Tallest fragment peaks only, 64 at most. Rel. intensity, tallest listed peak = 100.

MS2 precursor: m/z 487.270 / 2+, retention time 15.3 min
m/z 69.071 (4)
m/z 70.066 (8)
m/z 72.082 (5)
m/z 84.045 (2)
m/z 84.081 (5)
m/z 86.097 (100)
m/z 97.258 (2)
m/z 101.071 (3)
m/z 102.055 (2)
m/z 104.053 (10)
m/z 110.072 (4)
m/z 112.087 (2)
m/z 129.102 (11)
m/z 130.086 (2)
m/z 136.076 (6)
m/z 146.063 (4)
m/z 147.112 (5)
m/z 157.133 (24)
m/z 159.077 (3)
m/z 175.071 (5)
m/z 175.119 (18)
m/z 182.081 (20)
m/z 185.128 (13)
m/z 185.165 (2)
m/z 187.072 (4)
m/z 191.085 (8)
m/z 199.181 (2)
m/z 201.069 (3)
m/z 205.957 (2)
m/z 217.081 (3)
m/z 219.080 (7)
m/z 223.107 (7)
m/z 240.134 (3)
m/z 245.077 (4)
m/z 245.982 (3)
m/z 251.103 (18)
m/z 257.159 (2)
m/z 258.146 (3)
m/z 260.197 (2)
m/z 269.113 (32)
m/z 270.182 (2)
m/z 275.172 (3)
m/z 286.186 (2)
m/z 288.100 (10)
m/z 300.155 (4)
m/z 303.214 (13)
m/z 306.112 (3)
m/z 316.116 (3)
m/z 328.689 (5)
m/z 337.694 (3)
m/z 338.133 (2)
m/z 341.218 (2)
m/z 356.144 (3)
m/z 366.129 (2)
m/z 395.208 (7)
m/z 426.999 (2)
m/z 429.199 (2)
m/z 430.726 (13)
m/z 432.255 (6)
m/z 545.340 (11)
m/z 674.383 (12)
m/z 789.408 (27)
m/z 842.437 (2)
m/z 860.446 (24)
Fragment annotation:
175.119 → y1
303.214 → y2
432.255 → y3
545.340 → y4
674.383 → y5
337.694 → y5++
789.408 → y6
395.208 → y6++
860.446 → y7
430.726 → y7++
185.128 → b2
300.155 → b3
429.199 → b4
286.186 → y2-NH3
328.689 → y5-H2O++
842.437 → y7-H2O
157.133 → a2
159.077 → internal AD-CO
187.072 → internal AD
217.081 → internal DE-CO
240.134 → internal EK-H2O
245.077 → internal DE
258.146 → internal EK
316.116 → internal ADE
84.045 → E-H2O immonium
84.081 → K-NH3 immonium
86.097 → L/I immonium
102.055 → E immonium
112.087 → R-NH3 immonium
Proposed peptide: IADELEKR (0.99)
Modifications: none | Chemical formula: C41H72N12O15 | Calculated mass: 972.5240 Da | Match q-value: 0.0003 | Residues whose order the peaks leave open: none

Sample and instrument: The protein sample was treated with trypsin for digestion. Fragmentation was carried out by HCD.